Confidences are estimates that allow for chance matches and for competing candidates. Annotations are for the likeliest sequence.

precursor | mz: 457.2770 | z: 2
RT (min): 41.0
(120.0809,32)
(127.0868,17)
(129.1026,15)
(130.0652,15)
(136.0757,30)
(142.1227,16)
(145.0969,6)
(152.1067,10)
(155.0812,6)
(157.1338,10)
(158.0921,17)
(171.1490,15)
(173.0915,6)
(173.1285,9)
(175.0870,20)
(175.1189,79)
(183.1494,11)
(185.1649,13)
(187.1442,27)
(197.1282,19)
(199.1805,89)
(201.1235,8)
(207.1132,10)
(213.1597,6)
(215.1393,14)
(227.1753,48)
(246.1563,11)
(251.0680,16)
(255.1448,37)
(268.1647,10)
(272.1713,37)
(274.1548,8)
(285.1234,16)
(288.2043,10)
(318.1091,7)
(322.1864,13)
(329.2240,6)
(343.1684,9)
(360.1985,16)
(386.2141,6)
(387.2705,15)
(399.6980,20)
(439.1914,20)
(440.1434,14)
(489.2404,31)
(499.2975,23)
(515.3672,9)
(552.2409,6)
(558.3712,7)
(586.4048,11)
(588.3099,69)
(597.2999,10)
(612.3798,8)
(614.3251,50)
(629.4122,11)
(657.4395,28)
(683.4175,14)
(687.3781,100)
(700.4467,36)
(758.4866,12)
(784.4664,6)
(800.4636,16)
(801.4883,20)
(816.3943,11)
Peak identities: 175.1189 = y(1) +R; 246.1563 = y(2) +A; 360.1985 = y(3) +N; 489.2404 = y(4) +E; 588.3099 = y(5) +V; 687.3781 = y(6) +V; 800.4636 = y(7) +L; 227.1753 = b(2) +LL; 158.0921 = y(1)-NH3; 343.1684 = y(3)-NH3; 199.1805 = a(2)
Assignment: LLVVENAR
Confidence: 99%
Also possible: none
Modified residues: none
Chemical formula: C40H72N12O12
Calculated mass: 912.5393 Da
Share of listed intensity explained: 37%
Cleavages seen: 7 of 7
Protein: AH domain-containing protein (PTSG_06318, F2UCK2)
Taxon: Salpingoeca rosetta
Order taken from the database: none

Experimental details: Proteins were digested with trypsin.